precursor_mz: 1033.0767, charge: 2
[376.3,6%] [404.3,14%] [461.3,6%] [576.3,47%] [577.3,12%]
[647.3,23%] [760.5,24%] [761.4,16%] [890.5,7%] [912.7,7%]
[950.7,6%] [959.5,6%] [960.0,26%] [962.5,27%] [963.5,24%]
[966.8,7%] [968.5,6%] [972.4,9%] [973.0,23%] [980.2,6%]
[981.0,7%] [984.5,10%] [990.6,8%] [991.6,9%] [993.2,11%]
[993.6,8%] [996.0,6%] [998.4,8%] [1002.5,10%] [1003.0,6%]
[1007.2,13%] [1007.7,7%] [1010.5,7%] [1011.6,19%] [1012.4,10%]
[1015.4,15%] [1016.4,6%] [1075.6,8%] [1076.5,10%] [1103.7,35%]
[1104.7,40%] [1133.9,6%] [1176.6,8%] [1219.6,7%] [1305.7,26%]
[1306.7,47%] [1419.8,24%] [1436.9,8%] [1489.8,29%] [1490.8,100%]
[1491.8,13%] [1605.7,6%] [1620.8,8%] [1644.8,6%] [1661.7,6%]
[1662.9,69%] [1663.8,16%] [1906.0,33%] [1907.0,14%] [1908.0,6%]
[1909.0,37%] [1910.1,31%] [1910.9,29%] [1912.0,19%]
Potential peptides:
  [TMTpro]-VGDAISDLTSATLAGTLR (prob. 90%)
Theoretical neutral mass: 2064.1387 Da; Share of listed intensity explained: 30%; Bond coverage: 8 of 17; Precursor neutral mass: 2064.139 Da; Order taken from the database: S6-D7, S10-R18
Peak labels: 376.3 (a1), 404.3 (b1), 461.3 (b2), 576.3 (b3), 577.3 (b3 isotope), 647.3 (b4), 760.5 (b5), 962.5 (b7), 990.6 (y10), 1075.6 (b8), 1103.7 (y11), 1176.6 (b9), 1305.7 (y13), 1306.7 (a11), 1489.8 (y15), 1644.8 (y17-NH3), 1661.7 (y17)

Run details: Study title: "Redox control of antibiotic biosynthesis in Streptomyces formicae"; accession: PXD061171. The sample derives from Streptomyces formicae. The sample: material: whole-cell biomass; medium: SFM agar; time: 5 days growth. The proteins had been digested by trypsin. Note that the data were acquired on Orbitrap Eclipse with CID fragmentation. Expect fragment mass errors of up to 0.5 m/z.